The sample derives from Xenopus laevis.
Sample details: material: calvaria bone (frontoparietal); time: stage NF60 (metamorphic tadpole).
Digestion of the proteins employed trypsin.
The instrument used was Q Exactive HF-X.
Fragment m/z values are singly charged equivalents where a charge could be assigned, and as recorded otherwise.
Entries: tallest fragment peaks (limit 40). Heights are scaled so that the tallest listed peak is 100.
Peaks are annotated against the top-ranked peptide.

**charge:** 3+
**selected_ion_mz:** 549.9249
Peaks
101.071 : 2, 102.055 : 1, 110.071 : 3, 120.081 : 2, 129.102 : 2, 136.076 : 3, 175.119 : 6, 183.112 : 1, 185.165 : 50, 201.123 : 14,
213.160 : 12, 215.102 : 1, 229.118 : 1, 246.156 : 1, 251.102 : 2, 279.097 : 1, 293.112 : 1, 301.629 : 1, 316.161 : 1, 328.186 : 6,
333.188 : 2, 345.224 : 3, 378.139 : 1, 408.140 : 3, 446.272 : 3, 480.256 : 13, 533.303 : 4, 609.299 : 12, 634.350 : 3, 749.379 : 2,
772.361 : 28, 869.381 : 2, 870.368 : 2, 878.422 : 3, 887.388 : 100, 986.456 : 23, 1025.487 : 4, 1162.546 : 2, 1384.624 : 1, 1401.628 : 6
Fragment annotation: y1 +R 175.119; y3 +GI 345.224; y4 +T 446.272; y5 +S 533.303; y6 +T 634.350; y7 +D 749.379; y8 +E 878.422; y9 +F 1025.487; y10 +H 1162.546; b2 +DL 229.118; y12-18 1401.628; a2 201.123; immonium Q 101.071; immonium E 102.055; immonium H 110.071; immonium F 120.081
First choice: DLQEHFEDTSTGIR
Chance of being right: 99%
Modified residues: none
Molecular formula: C69H106N20O27
Calculated mass: 1646.7536 Da
Error: -0.5 ppm
Precursor neutral mass: 1646.753 Da